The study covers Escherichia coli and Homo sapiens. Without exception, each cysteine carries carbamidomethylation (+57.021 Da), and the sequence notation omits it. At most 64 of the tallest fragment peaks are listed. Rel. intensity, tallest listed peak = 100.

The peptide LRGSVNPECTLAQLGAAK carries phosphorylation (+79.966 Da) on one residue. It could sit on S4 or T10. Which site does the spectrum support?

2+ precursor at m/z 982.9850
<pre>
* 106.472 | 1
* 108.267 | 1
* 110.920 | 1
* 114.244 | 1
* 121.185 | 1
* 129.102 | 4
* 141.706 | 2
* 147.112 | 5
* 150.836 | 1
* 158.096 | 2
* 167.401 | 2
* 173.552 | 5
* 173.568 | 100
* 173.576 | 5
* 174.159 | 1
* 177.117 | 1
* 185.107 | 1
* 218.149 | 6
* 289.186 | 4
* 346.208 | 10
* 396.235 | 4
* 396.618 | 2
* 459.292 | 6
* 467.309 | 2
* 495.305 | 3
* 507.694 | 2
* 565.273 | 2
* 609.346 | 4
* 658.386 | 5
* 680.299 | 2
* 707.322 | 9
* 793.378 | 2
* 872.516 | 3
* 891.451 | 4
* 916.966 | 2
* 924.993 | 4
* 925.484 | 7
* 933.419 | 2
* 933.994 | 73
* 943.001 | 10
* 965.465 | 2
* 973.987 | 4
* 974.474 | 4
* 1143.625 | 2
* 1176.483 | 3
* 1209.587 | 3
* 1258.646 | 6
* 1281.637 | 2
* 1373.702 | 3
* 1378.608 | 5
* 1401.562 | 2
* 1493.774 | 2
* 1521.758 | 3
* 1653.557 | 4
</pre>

b6 at 707.322, y9 at 872.516 and y12 at 1258.646 will fit S4 but will not fit T10. The peptide is LRGS(+79.97)VNPECTLAQLGAAK; the site is S4.

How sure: 0.99
Matched peaks: y1 147.11, y2 218.15, y3 289.19, y4 346.21, y5 459.29, y7 658.39, y9 872.52, y12 1258.65, b6 707.32, b8 933.42, b12 1378.61, y1-H2O 129.10, b4-H3PO4 396.24, b5-H3PO4 495.31, b6-H3PO4 609.35, b10-H2O 1176.48, p-H3PO4^2 933.99, p-NH3^2 974.47